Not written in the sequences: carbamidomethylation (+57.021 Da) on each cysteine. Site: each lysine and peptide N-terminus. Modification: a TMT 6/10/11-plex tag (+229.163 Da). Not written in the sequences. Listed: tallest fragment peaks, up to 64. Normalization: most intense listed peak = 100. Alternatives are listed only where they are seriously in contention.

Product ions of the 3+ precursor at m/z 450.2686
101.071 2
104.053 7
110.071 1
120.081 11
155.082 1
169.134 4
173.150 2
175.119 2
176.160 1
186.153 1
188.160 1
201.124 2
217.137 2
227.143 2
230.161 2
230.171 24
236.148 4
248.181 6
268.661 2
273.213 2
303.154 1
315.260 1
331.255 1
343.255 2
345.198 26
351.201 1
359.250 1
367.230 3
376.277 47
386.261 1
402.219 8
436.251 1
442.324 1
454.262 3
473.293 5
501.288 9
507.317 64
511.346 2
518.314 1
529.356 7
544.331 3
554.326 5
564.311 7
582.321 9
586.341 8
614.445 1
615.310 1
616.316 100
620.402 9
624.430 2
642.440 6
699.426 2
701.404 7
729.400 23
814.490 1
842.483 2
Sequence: N(+0.98)GVDLLMK 0.99
Calculated mass: 1347.7838 Da; Precursor error: +0.1 ppm; Intensity explained: 74%; Precursor neutral mass: 1347.784 Da
Fragment annotation: 104.053 = imm M | 230.171 = whole tag | 345.198 = b1 | 359.250 = y1-17 | 376.277 = y1 | 402.219 = b2 | 473.293 = a3 | 501.288 = b3 | 507.317 = y2 | 616.316 = b4 | 620.402 = y3 | 701.404 = a5 | 729.400 = b5 | 814.490 = a6 | 842.483 = b6

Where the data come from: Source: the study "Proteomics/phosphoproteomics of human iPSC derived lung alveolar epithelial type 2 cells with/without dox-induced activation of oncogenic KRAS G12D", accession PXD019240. Organism(s): Homo sapiens. Experimental condition: strain: iPSC line with NKX2-1 GFP and SFTPC tdTomato reporters; material: iPSC-derived alveolar epithelial type 2 cells; genotype: doxycycline-inducible KRAS G12D in AAVS1; extract: whole proteome; tmt mix: doxycycline vs vehicle. Proteins were digested with trypsin. Instrument of acquisition: Q Exactive HF-X. These are deconvoluted peaks, so an ion of higher charge, the precursor included, can appear at its 1+ m/z.